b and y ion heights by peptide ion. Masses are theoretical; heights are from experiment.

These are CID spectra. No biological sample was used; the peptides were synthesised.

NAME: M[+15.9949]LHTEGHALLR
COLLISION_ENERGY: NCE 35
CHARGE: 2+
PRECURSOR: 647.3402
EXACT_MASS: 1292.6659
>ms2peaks
261.127 <30> = b2
288.203 <50> = y2
398.186 <140> = b3
401.287 <60> = y3
447.200 <10> = b8^2+
448.751 <30> = y8^2+
472.324 <110> = y4
499.233 <80> = b4
503.742 <20> = b9^2+
517.281 <999> = y9^2+
560.284 <30> = b10^2+
573.823 <60> = y10^2+
609.383 <100> = y5
628.276 <120> = b5
666.405 <320> = y6
685.297 <30> = b6
795.447 <290> = y7
822.356 <50> = b7
893.393 <50> = b8
896.495 <569> = y8
1006.477 <50> = b9
1033.554 <160> = y9
1119.562 <70> = b10
1146.638 <20> = y10
//

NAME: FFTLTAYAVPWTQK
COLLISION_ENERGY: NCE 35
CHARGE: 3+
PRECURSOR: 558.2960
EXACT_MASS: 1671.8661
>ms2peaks
295.144 <160> = b2
330.179 <140> = y5^2+
396.192 <20> = b3
496.764 <40> = y8^2+
532.282 <40> = y9^2+
582.806 <60> = y10^2+
659.351 <240> = y5
681.361 <999> = b6
689.872 <100> = y12^2+
758.420 <40> = y6
844.424 <60> = b7
915.461 <440> = b8
1014.529 <100> = b9
//

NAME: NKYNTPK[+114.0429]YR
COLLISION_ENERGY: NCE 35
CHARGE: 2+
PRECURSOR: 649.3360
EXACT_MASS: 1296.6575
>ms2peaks
243.145 <210> = b2
338.182 <50> = y2
339.190 <10> = y4^2+
406.208 <290> = b3
446.735 <10> = y6^2+
480.749 <20> = b7^2+
520.251 <100> = b4
528.267 <40> = y7^2+
562.280 <10> = b8^2+
580.320 <40> = y3
592.315 <400> = y8^2+
621.299 <390> = b5
677.373 <729> = y4
718.352 <10> = b6
778.421 <330> = y5
892.464 <829> = y6
960.490 <30> = b7
1055.527 <999> = y7
1123.553 <40> = b8
//

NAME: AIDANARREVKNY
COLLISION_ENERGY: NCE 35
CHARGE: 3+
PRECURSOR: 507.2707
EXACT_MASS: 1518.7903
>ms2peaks
182.081 <30> = y1
185.128 <20> = b2
485.235 <20> = b5
499.262 <40> = b9^2+
548.797 <10> = b10^2+
610.828 <100> = y10^2+
612.844 <150> = b11^2+
668.342 <999> = y11^2+
669.865 <180> = b12^2+
724.884 <80> = y12^2+
//

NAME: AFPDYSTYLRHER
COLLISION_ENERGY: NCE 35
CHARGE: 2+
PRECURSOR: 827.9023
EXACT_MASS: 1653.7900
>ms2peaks
304.162 <20> = y2
441.220 <110> = y3
487.762 <20> = y7^2+
531.278 <30> = y8^2+
594.256 <10> = b5
597.322 <20> = y4
612.810 <999> = y9^2+
670.323 <20> = y10^2+
681.288 <10> = b6
710.406 <310> = y5
718.849 <410> = y11^2+
740.846 <20> = b12^2+
792.384 <40> = y12^2+
873.469 <20> = y6
974.517 <10> = y7
1061.549 <20> = y8
1214.584 <70> = b10
1351.643 <40> = b11
1436.692 <10> = y11
1480.686 <180> = b12
//

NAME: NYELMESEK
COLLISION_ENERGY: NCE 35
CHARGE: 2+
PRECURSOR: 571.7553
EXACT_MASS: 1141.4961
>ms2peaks
276.155 <10> = y2
278.114 <310> = b2
363.187 <110> = y3
407.156 <240> = b3
492.230 <170> = y4
514.734 <150> = y8^2+
520.240 <160> = b4
623.271 <350> = y5
651.281 <60> = b5
736.355 <500> = y6
780.323 <50> = b6
865.397 <999> = y7
867.355 <30> = b7
996.398 <20> = b8
1028.460 <20> = y8
//

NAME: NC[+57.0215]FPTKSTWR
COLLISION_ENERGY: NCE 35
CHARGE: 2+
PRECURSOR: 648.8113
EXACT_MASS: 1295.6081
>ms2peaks
275.081 <170> = b2
361.198 <30> = y2
389.714 <10> = y6^2+
422.149 <210> = b3
438.240 <50> = y7^2+
462.246 <50> = y3
511.775 <240> = y8^2+
519.202 <10> = b4
549.278 <160> = y4
591.790 <130> = y9^2+
620.250 <50> = b5
677.373 <30> = y5
778.421 <50> = y6
835.377 <10> = b7
875.473 <999> = y7
1022.542 <290> = y8
1122.504 <20> = b9
//

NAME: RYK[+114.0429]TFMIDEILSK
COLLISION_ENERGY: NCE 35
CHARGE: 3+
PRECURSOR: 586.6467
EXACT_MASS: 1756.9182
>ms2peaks
234.145 <100> = y2
281.658 <20> = b3^2+
320.172 <70> = b2
332.182 <40> = b4^2+
347.229 <120> = y3
405.716 <210> = b5^2+
409.237 <180> = y7^2+
460.313 <260> = y4
471.237 <639> = b6^2+
474.757 <120> = y8^2+
527.779 <400> = b7^2+
548.291 <220> = y9^2+
562.310 <250> = b3
589.356 <20> = y5
598.815 <20> = y10^2+
649.814 <100> = b9^2+
663.357 <200> = b4
704.383 <999> = y6
706.356 <220> = b10^2+
719.884 <20> = y11^2+
762.898 <240> = b11^2+
801.416 <20> = y12^2+
806.414 <120> = b12^2+
810.426 <220> = b5
817.467 <929> = y7
941.466 <200> = b6
948.507 <360> = y8
1054.550 <10> = b7
1095.575 <30> = y9
//

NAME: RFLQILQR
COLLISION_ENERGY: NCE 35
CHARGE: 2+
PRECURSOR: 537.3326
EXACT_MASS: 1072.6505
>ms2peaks
175.119 <100> = y1
303.178 <50> = y2
304.177 <30> = b2
329.705 <10> = b5^2+
386.247 <10> = b6^2+
416.262 <20> = y3
417.261 <30> = b3
529.346 <999> = y4
545.319 <80> = b4
657.404 <50> = y5
658.404 <180> = b5
770.488 <100> = y6
771.488 <200> = b6
899.546 <190> = b7
917.557 <180> = y7
//

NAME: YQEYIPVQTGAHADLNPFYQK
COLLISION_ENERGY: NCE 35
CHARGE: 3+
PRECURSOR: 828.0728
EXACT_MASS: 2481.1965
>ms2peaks
275.171 <20> = y2
292.129 <70> = b2
293.155 <20> = y4^2+
421.172 <50> = b3
584.235 <40> = b4
585.303 <10> = y4
652.325 <20> = y11^2+
680.836 <20> = y12^2+
682.356 <20> = y5
697.319 <90> = b5
731.360 <20> = y13^2+
795.389 <20> = y14^2+
796.399 <20> = y6
893.440 <999> = b7
909.483 <10> = y7
949.992 <240> = y17^2+
1031.523 <310> = y18^2+
1096.045 <829> = y19^2+
1104.523 <10> = b19^2+
//

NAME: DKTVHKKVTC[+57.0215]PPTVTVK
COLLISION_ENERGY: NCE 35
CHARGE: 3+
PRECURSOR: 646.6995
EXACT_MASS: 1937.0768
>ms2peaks
244.129 <154> = b2
246.181 <51> = y2
345.177 <77> = b3
347.229 <102> = y3
355.203 <51> = b6^2+
371.229 <154> = y7^2+
444.245 <77> = b4
446.297 <77> = y4
451.244 <102> = y8^2+
468.785 <179> = b8^2+
519.309 <307> = b9^2+
547.345 <230> = y5
551.302 <154> = y10^2+
581.304 <307> = b5
599.324 <615> = b10^2+
615.350 <999> = y11^2+
679.397 <154> = y12^2+
696.377 <77> = b12^2+
709.399 <282> = b6
741.451 <999> = y7
746.901 <205> = b13^2+
747.927 <743> = y13^2+
796.435 <179> = b14^2+
797.461 <589> = y14^2+
837.494 <333> = b7
846.959 <205> = b15^2+
847.985 <897> = y15^2+
896.493 <589> = b16^2+
901.481 <128> = y8
936.562 <102> = b8
1002.529 <230> = y9
1101.597 <179> = y10
1197.641 <51> = b10
1229.692 <77> = y11
//

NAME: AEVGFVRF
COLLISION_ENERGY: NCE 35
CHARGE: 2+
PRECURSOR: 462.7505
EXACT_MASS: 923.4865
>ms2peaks
166.086 <120> = y1
201.087 <619> = b2
300.155 <320> = b3
322.187 <190> = y2
357.177 <110> = b4
362.711 <380> = y6^2+
380.211 <190> = b7^2+
421.256 <250> = y3
427.232 <40> = y7^2+
504.245 <140> = b5
568.324 <210> = y4
603.314 <90> = b6
625.346 <859> = y5
724.414 <999> = y6
759.415 <220> = b7
//